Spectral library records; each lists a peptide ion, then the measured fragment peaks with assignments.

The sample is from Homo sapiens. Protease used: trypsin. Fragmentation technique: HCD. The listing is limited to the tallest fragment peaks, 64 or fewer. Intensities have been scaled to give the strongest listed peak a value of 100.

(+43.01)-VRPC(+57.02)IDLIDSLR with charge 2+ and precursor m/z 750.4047
110.071=3; 112.087=11 (immonium R-NH3); 115.087=33 (a1);
116.071=5; 120.081=3; 129.102=4;
136.076=5; 143.082=8 (b1); 156.113=4;
157.108=6 (y1-H2O); 158.092=14 (y1-NH3); 173.128=9 (int(SL-CO));
175.119=71 (y1); 201.123=9 (int(SL)); 215.139=4;
229.119=5 (int(ID)); 230.096=6 (int(PC(+57.02)-CO)); 239.150=20;
240.134=3; 244.093=3; 256.177=7;
258.091=16 (int(PC(+57.02))); 271.179=9 (y2-NH3); 271.185=10 (a2);
288.203=7 (y2); 298.140=4; 299.183=46 (b2);
342.202=3 (int(IDL)); 358.208=6 (y3-NH3); 371.175=6 (int(PC(+57.02)I));
375.235=100 (y3); 473.236=4 (y4-NH3); 486.202=16 (int(PC(+57.02)ID));
490.262=8 (y4); 546.300=3; 571.291=3;
599.286=5 (int(PC(+57.02)IDL)); 603.346=7 (y5); 625.277=4;
641.354=5 (a5); 669.351=4 (b5); 712.396=3;
716.431=44 (y6); 728.900=9; 741.371=11;
767.350=4 (b6-NH3); 784.378=53 (b6); 827.395=4;
831.458=18 (y7); 854.453=3; 897.463=18 (b7);
944.542=13 (y8); 966.473=3; 982.551=4 (a8);
1010.543=5 (b8); 1027.579=3; 1053.588=4;
1082.566=11; 1104.571=10 (y9); 1108.550=5 (b9-NH3);
1125.573=34 (b9); 1201.625=50 (y10); 1212.604=7 (b10);
1297.687=5
ID confidence: secure, 99%